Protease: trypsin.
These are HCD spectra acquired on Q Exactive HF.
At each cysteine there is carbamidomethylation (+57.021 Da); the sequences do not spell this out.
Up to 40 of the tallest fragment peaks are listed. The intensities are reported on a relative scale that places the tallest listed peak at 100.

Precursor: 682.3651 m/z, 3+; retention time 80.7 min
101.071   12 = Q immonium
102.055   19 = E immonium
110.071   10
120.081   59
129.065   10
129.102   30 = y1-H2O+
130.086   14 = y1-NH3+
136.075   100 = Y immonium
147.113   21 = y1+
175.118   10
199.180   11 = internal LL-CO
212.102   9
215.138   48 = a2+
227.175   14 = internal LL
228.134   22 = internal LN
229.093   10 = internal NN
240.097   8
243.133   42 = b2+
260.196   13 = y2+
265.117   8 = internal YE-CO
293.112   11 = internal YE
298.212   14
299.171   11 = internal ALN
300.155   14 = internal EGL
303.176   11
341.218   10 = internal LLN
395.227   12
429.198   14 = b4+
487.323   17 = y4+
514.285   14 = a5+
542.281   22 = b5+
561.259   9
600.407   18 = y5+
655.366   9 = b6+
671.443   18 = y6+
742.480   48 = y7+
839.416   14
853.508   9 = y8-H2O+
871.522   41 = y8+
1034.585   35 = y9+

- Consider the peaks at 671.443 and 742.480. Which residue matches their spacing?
  The step is 71.037; alanine (A) has residue mass 71.037 and matches it.

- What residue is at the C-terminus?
  Lysine (K).

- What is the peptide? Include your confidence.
  LEEGLLNNQYEAALNLLK
Match confidence: very strong